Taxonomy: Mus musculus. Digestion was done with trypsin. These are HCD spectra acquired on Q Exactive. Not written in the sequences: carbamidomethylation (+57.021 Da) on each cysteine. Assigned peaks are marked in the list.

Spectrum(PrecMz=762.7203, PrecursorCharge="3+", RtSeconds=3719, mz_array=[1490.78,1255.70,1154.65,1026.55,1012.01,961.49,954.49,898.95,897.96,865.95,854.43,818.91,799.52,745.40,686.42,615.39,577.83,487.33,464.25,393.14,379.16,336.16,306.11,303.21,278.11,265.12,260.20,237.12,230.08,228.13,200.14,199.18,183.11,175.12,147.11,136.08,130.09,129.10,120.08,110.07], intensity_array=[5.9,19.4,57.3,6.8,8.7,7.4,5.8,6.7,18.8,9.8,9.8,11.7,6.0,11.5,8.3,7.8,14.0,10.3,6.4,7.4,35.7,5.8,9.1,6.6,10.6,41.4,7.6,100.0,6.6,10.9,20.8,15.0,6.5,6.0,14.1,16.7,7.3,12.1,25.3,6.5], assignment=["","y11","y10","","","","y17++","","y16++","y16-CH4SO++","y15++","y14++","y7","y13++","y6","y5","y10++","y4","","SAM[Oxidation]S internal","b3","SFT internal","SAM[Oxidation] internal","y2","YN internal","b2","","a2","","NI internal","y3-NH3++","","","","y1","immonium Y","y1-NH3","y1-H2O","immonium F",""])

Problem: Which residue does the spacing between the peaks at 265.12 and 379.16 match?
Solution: Subtraction gives 114.04, which matches the residue mass of asparagine (N) (114.04).

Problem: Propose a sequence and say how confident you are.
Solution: TYNISAM[Oxidation]SFTPEELAQALRK
Reliability: 99%

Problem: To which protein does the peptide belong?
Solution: L-threonine 3-dehydrogenase, mitochondrial (Tdh, Q8K3F7), residues 290 to 309.

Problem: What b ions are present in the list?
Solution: b2 and b3.